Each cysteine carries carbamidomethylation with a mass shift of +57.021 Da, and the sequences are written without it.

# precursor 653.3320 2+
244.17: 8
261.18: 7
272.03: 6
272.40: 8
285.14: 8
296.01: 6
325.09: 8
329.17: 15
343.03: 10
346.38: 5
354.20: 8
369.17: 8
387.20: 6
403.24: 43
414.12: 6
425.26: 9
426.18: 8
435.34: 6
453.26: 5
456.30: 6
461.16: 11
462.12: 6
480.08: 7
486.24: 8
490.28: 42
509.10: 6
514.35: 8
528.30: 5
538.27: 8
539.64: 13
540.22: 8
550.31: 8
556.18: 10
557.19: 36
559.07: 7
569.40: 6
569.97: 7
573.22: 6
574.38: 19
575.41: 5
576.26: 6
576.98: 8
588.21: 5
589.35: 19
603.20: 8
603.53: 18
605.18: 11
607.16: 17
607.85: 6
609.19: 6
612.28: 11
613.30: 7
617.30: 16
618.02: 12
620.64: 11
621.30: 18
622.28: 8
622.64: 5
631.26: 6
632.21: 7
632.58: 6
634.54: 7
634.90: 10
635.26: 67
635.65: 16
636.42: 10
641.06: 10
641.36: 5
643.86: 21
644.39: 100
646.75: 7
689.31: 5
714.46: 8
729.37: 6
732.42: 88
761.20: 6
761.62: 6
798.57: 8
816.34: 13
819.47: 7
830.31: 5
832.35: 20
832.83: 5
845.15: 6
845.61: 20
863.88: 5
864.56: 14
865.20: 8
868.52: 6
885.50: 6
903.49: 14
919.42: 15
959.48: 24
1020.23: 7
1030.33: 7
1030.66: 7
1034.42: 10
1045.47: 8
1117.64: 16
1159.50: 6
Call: TSSANIELSGAQK (secure)
Mods: none; Theoretical neutral mass: 1304.6572 Da; Share of listed intensity explained: 37%; Cleavages seen: 10 of 12; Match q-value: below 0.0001; Taxon: Prymnesium parvum; Order taken from the database: T1-S2, A11-Q12
Ion assignments:
m/z 346.38: y3
m/z 403.24: y4
m/z 490.28: y5
m/z 603.53: y6
m/z 732.42: y7
m/z 845.61: y8
m/z 959.48: y9
m/z 1030.66: y10
m/z 1117.64: y11
m/z 461.16: b5
m/z 574.38: b6
m/z 816.34: b8
m/z 903.49: b9
m/z 1159.50: b12
m/z 714.46: y7-H2O
m/z 885.50: b9-H2O
m/z 329.17: b4-H2O or y3-NH3
m/z 644.39: p-H2O^2+
m/z 575.41: b6 isotope

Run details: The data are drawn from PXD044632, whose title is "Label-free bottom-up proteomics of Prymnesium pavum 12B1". Taxonomy: Prymnesium parvum. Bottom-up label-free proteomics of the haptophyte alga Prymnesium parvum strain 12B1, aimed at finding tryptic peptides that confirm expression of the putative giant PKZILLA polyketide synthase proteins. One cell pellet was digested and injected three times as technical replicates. Sample conditions: strain: 12B1; material: lyophilized cell pellet; extract: tryptic peptides (urea/SDS lysate). enzyme=trypsin. For these measurements the instrument was Orbitrap Fusion and fragmentation was done by CID. The fragment scans are low resolution (about ±0.5 m/z).